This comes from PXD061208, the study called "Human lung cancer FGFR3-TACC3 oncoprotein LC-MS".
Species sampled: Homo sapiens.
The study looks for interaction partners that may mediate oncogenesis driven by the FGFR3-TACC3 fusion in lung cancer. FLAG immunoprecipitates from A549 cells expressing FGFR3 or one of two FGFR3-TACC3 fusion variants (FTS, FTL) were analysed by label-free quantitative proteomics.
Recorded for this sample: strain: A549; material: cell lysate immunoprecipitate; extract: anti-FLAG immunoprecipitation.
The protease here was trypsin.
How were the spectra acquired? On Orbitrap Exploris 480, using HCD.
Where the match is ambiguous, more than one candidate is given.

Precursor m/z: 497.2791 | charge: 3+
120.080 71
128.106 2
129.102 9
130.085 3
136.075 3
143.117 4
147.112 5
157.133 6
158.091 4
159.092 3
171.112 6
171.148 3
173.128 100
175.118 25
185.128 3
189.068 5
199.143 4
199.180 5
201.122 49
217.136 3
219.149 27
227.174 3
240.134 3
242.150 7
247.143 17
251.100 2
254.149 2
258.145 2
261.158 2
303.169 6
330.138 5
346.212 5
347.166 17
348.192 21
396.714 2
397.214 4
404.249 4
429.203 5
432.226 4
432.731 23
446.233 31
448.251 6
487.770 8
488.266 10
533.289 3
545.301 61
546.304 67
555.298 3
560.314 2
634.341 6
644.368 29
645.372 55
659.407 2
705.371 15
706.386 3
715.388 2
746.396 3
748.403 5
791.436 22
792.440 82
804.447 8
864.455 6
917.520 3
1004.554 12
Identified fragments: y1 +K at 147.112, y3 +KE at 404.249, y4 +E at 533.289, y5 +T at 634.341, y6 +A at 705.371, y7 +V at 804.447, y8 +L at 917.520, y9 +S at 1004.554, b2 +MG at 189.068, y1-H2O at 129.102, y1-NH3 at 130.085, y2-H2O at 258.145, b6-H2O at 555.298
Best hit: MGLAISLVATEKEK
Probability correct: 90%
Elemental formula: C65H116N16O21S | Calculated mass: 1488.8222 Da | Share of listed intensity explained: 8% | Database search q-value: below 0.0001 | Order not shown by the fragments: M1-G2, L3-I5, K12-E13
Probable second peptide in the scan: SLFVVVGDR (2+), giving y1 at 175.118, b2 at 201.122, y3 at 347.166, b3 at 348.192, y4 at 446.233, y5 at 545.301, y6 at 644.368, y7 at 791.436